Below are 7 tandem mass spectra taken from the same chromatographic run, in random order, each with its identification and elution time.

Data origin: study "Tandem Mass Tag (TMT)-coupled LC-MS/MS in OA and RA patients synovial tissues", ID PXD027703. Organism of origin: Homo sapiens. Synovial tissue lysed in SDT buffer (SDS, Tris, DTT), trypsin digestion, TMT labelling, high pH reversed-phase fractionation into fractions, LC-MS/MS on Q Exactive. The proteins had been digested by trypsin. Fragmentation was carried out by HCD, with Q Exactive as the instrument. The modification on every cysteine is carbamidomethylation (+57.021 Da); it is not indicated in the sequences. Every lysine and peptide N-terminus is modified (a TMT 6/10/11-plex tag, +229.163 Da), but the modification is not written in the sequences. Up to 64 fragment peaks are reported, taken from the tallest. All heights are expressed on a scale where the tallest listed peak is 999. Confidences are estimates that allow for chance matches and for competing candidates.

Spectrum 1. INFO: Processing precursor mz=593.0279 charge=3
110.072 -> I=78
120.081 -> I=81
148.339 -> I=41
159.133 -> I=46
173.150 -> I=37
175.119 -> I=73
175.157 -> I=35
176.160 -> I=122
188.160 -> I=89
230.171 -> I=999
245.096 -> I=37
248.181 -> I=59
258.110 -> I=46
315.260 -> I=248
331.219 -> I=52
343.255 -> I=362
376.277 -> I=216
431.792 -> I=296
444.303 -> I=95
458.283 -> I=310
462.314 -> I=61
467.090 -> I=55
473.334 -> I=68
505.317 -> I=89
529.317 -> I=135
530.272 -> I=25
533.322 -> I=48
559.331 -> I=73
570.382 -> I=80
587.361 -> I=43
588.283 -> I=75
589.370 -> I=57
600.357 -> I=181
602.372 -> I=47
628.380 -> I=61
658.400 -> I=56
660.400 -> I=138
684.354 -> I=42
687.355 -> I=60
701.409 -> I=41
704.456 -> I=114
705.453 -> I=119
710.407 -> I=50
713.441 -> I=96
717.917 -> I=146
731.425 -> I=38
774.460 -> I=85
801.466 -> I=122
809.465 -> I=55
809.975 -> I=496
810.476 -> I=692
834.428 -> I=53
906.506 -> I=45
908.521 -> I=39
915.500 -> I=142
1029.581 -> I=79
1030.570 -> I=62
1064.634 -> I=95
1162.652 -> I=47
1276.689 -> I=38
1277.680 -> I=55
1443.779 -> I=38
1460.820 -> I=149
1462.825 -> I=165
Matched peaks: 376.277 [y1 +K] | 505.317 [y2 +E] | 431.792 [y3^2 +K] | 1064.634 [y5 +SD] | 589.370 [y6^2 +I] | 660.400 [y8^2 +AA] | 717.917 [y9^2 +D] | 343.255 [b1 +I] | 458.283 [b2 +D] | 529.317 [b3 +A] | 600.357 [b4 +A] | 713.441 [b5 +I] | 915.500 [b7 +SD] | 701.409 [b9^2 +KE] | 315.260 [a1] | 587.361 [p-NH3^3] | 258.110 [int DAA] | 230.171 [intact tag]
Peptide candidates:
  IDAAISDKEK [confident, 99%]
Recorded at 27.0 min

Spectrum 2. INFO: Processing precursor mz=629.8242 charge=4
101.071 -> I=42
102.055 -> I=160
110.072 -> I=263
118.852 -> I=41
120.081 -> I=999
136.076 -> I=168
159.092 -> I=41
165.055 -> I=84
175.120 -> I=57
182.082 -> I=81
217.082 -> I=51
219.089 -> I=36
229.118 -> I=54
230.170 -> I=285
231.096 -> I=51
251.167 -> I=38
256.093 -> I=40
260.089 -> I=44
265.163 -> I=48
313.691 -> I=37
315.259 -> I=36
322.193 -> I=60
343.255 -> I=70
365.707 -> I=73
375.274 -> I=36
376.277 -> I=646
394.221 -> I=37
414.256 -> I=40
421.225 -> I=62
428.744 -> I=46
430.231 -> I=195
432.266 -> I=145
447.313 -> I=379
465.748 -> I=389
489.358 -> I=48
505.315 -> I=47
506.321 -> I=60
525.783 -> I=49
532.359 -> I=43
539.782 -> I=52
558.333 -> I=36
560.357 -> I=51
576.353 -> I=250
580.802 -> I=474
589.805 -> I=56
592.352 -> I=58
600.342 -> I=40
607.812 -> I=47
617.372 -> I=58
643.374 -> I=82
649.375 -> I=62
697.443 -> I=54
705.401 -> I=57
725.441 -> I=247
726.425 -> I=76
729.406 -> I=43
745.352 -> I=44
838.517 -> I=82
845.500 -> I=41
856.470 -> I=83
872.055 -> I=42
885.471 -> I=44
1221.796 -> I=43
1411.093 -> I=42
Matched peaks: 376.277 [y1 +K] | 447.313 [y2 +A] | 576.353 [y3 +E] | 705.401 [y4 +E] | 343.255 [b1 +L] | 506.321 [b2 +Y] | 643.374 [b3 +H] | 322.193 [b3^2] | 365.707 [b4^2 +S] | 430.231 [b5^2 +E] | 465.748 [b6^2 +A] | 589.805 [b8^2 +FT] | 421.225 [b5-H2O^2] | 580.802 [b8-H2O^2] | 315.259 [a1] | 217.082 [int SE] | 231.096 [int TE] | 102.055 [imm. E] | 110.072 [imm. H] | 120.081 [imm. F] | 136.076 [imm. Y] | 230.170 [intact tag]
Peptide candidates:
  LYHSEAFTVNFGDTEEAK [confident, 99%]
Recorded at 56.5 min

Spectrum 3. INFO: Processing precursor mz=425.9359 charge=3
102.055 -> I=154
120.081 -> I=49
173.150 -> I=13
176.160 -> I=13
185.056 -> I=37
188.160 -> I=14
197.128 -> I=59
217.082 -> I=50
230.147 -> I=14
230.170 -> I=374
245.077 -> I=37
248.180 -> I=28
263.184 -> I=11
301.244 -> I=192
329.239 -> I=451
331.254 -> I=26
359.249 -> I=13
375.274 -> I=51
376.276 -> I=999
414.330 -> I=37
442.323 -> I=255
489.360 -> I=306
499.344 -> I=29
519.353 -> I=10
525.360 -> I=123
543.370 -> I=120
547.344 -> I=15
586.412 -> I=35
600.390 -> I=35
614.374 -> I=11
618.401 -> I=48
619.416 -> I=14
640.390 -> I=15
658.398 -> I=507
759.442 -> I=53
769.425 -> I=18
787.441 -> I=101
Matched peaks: 376.276 [y1 +K] | 489.360 [y2 +L] | 618.401 [y3 +E] | 329.239 [b1 +V] | 442.323 [b2 +L] | 543.370 [b3 +T] | 658.398 [b4 +D] | 787.441 [b5 +E] | 359.249 [y1-NH3] | 600.390 [y3-H2O] | 525.360 [b3-H2O] | 640.390 [b4-H2O] | 769.425 [b5-H2O] | 301.244 [a1] | 414.330 [a2] | 759.442 [a5] | 217.082 [int TD] | 245.077 [int DE] | 102.055 [imm. E] | 230.170 [intact tag]
Peptide candidates:
  VLTDELK [confident, 99%]
Recorded at 32.3 min

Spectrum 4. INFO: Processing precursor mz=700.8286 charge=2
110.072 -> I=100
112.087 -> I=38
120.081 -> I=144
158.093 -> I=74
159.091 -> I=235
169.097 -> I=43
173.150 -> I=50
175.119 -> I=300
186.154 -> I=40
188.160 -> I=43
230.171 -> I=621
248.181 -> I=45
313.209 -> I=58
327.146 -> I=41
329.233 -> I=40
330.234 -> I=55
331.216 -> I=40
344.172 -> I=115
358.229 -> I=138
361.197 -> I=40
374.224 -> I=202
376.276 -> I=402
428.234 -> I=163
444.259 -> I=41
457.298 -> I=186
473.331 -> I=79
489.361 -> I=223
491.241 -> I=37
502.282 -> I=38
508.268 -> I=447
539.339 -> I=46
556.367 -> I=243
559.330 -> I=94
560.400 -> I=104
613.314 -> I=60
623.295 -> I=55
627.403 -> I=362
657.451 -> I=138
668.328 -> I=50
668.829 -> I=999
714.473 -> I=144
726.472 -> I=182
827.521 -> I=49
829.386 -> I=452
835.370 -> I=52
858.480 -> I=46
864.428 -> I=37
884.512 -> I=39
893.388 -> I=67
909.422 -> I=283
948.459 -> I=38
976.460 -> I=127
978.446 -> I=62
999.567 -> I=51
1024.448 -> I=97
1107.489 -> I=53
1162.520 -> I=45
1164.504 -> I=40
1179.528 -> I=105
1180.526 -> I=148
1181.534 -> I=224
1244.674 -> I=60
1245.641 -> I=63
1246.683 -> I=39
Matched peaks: 175.119 [y1 +R] | 361.197 [y2 +W] | 508.268 [y3 +F] | 623.295 [y4 +D] | 909.422 [y7 +GQT] | 1024.448 [y8 +D] | 893.388 [b6] | 158.093 [y1-NH3] | 344.172 [y2-NH3] | 491.241 [y3-NH3] | 835.370 [y6-NH3] | 428.234 [b2-CH4SO] | 613.314 [b4-CH4SO] | 829.386 [b6-CH4SO] | 976.460 [b7-CH4SO] | 668.829 [p-CH4SO^2] | 112.087 [imm. R-NH3] | 120.081 [imm. F] | 159.091 [imm. W] | 230.171 [intact tag]
Peptide candidates:
  M[Oxidation]DGQTDFWR [confident, 99%]
Probably mixed in: QVVAVTGDGTNDGPALK/3 at m/z 700.73, with 376.276 [y1] | 457.298 [b2] | 489.361 [y2] | 556.367 [b3] | 560.400 [y3] | 627.403 [b4] | 657.451 [y4] | 714.473 [y5] | 726.472 [b5] | 827.521 [b6] | 999.567 [b8]
Recorded at 29.0 min

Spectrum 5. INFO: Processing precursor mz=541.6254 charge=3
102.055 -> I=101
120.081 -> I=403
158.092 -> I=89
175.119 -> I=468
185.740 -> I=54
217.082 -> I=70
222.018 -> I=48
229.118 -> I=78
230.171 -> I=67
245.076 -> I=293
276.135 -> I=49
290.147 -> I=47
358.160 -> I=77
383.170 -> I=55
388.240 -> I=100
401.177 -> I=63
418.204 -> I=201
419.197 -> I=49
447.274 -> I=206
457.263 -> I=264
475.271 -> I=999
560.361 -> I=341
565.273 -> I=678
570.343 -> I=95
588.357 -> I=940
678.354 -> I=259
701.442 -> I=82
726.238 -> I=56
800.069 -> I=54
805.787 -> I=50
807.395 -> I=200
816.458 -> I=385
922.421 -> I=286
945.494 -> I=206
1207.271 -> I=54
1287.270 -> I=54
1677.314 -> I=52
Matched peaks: 175.119 [y1 +R] | 290.147 [y2 +D] | 418.204 [y3 +Q] | 565.273 [y4 +F] | 678.354 [y5 +L] | 807.395 [y6 +E] | 922.421 [y7 +D] | 388.240 [b2 +AS] | 475.271 [b3 +S] | 588.357 [b4 +I] | 701.442 [b5 +I] | 816.458 [b6 +D] | 945.494 [b7 +E] | 158.092 [y1-NH3] | 401.177 [y3-NH3] | 457.263 [b3-H2O] | 570.343 [b4-H2O] | 447.274 [a3] | 560.361 [a4] | 217.082 [int DE-CO] | 229.118 [int ID] | 245.076 [int DE] | 276.135 [int FQ] | 358.160 [int IDE] | 102.055 [imm. E] | 120.081 [imm. F] | 230.171 [intact tag]
Peptide candidates:
  ASSIIDELFQDR [confident, 99%]
Recorded at 55.4 min

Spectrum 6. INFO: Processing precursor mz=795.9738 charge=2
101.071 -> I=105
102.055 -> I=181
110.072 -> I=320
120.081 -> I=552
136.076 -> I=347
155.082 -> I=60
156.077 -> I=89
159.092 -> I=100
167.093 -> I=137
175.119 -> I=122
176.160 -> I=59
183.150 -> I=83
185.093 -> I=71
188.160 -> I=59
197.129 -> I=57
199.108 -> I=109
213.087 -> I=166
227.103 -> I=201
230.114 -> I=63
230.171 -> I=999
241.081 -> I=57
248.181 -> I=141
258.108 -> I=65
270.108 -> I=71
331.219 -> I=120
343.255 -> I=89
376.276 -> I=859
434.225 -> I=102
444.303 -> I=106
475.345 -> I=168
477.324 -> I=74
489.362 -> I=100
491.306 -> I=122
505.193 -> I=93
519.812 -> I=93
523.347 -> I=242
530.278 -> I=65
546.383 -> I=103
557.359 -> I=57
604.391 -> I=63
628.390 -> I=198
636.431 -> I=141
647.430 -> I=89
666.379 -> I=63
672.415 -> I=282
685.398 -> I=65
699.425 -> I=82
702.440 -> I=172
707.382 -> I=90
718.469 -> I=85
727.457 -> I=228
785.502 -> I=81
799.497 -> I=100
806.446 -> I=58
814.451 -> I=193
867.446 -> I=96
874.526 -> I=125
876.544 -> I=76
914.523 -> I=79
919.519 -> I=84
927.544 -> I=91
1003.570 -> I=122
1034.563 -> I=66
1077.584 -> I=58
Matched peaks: 376.276 [y1 +K] | 491.306 [y2 +D] | 707.382 [y4 +TD] | 806.446 [y5 +V] | 919.519 [y6 +L] | 1034.563 [y7 +D] | 331.219 [b1 +T] | 444.303 [b2 +L] | 672.415 [b4 +ID] | 785.502 [b5 +L] | 230.171 [intact tag]
Peptide candidates:
  TLIDLVTDDK [confident, 99%]
Recorded at 50.0 min

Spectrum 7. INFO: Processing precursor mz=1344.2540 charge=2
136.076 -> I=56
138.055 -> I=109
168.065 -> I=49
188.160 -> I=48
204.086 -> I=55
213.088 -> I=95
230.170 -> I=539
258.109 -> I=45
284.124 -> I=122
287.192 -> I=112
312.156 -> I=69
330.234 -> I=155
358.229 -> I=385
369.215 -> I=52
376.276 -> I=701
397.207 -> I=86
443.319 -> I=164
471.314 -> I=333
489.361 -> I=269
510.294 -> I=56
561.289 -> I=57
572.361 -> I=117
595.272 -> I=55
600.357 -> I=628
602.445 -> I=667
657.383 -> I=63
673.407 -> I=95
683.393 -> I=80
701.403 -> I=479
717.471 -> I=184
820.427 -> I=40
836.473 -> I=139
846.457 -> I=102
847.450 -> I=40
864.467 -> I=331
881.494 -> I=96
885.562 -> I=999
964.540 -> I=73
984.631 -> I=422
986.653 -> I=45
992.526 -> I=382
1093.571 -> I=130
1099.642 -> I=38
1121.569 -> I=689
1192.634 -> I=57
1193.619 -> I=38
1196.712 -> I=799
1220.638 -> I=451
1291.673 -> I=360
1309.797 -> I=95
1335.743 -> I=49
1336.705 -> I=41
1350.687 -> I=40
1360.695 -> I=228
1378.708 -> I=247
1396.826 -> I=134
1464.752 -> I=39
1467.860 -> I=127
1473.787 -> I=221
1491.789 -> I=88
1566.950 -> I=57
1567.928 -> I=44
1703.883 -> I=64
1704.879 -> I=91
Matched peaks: 376.276 [y1 +K] | 489.361 [y2 +L] | 602.445 [y3 +L] | 717.471 [y4 +D] | 885.562 [y6 +PA] | 984.631 [y7 +V] | 1196.712 [y9 +PD] | 1309.797 [y10 +L] | 1396.826 [y11 +S] | 1467.860 [y12 +A] | 287.192 [b1 +G] | 358.229 [b2 +A] | 471.314 [b3 +I] | 600.357 [b4 +E] | 701.403 [b5 +T] | 864.467 [b6 +Y] | 992.526 [b7 +Q] | 1121.569 [b8 +E] | 1220.638 [b9 +V] | 1291.673 [b10 +A] | 1378.708 [b11 +S] | 1491.789 [b12 +L] | 1703.883 [b14 +PD] | 683.393 [b5-H2O] | 846.457 [b6-H2O] | 1360.695 [b11-H2O] | 1473.787 [b12-H2O] | 330.234 [a2] | 443.319 [a3] | 572.361 [a4] | 673.407 [a5] | 836.473 [a6] | 1093.571 [a8] | 1335.743 [p-NH3^2] | 213.088 [int PD] | 258.109 [int QE] | 284.124 [int PAD] | 312.156 [int PDV] | 369.215 [int ASLP] | 397.207 [int PADL] | 510.294 [int PADLL] | 595.272 [int PDVPAD] | 136.076 [imm. Y] | 230.170 [intact tag] | 1704.879 [b14+i]
Peptide candidates:
  GAIETYQEVASLPDVPADLLK [confident, 99%]
Recorded at 54.7 min